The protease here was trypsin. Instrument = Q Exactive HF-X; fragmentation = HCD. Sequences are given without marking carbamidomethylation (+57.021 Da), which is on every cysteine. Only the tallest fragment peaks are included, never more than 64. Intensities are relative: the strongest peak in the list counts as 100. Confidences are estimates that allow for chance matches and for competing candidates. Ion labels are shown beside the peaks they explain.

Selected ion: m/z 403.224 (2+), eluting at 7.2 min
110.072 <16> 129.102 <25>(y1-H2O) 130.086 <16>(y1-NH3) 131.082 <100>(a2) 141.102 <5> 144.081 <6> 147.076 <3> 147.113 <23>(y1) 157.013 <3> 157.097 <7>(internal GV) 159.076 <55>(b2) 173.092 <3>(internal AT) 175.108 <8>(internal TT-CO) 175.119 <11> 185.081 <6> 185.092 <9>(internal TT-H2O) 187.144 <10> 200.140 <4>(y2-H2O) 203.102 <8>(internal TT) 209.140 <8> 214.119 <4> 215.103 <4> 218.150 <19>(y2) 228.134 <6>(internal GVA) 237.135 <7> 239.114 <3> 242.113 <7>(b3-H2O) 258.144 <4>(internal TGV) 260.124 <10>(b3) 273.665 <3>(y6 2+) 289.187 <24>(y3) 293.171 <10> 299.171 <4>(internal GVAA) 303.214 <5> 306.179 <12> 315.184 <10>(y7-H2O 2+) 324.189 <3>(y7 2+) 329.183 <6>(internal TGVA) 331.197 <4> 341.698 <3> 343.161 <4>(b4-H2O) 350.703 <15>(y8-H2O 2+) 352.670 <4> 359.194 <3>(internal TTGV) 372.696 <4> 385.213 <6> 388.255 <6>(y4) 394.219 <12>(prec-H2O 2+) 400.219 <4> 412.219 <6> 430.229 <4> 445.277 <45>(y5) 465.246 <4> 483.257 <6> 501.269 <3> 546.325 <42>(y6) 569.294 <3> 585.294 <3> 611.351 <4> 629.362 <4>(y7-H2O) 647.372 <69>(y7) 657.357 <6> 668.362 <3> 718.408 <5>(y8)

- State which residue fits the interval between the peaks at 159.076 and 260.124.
  With a residue mass of 101.048, threonine (T) matches the gap of 101.048.

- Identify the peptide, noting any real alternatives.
    SATTGVAAK | secure